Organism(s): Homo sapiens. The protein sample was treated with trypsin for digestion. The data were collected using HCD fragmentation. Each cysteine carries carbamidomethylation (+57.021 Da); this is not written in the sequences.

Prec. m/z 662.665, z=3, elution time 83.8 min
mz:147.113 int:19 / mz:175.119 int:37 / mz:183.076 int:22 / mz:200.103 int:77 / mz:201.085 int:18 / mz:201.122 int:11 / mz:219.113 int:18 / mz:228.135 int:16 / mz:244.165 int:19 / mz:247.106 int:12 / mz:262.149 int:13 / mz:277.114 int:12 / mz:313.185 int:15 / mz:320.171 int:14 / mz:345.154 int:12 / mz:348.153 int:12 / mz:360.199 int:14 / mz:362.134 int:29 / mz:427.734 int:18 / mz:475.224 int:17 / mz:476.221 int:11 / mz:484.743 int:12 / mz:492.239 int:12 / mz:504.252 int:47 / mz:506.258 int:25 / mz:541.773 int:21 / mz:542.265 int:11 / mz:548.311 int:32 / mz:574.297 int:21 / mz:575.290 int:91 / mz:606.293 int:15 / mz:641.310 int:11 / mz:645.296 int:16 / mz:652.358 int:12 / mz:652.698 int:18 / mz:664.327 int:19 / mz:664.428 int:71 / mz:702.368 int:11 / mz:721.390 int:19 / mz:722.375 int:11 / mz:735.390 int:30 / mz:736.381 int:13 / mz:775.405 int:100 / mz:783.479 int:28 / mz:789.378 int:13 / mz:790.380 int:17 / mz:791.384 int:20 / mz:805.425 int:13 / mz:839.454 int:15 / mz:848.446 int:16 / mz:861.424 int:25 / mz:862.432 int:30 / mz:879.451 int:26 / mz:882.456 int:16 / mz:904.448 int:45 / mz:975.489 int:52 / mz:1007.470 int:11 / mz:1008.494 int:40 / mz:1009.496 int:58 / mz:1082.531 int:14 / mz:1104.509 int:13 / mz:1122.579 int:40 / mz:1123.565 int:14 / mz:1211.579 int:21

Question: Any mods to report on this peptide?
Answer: Yes; carbamylation on the N-terminus.

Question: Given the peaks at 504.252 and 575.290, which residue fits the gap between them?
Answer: The spacing comes out at 71.038. That corresponds to alanine (A), residue mass 71.037.

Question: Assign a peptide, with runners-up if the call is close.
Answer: {"[Carbamyl]-VQKHQAFEAELSANQSR": "high"}

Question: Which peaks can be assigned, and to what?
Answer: 175.12 -> y1, 262.15 -> y2, 504.25 -> y4, 575.29 -> y5, 775.41 -> y7, 904.45 -> y8, 975.49 -> y9, 735.39 -> b6, 882.46 -> b7, 506.26 -> b8^2, 1082.53 -> b9, 541.77 -> b9^2, 1211.58 -> b10, 606.29 -> b10^2, 645.30 -> y6-NH3, 790.38 -> b14-NH3^2, 348.15 -> AFE internal

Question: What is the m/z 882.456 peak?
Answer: The ion b7 gives the peak at m/z 882.456; it corresponds to the first 7 residues (VQKHQAF), charge 1+.

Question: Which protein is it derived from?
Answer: Spectrin alpha chain, non-erythrocytic 1 (SPTAN1, Q13813), residues 611 to 627.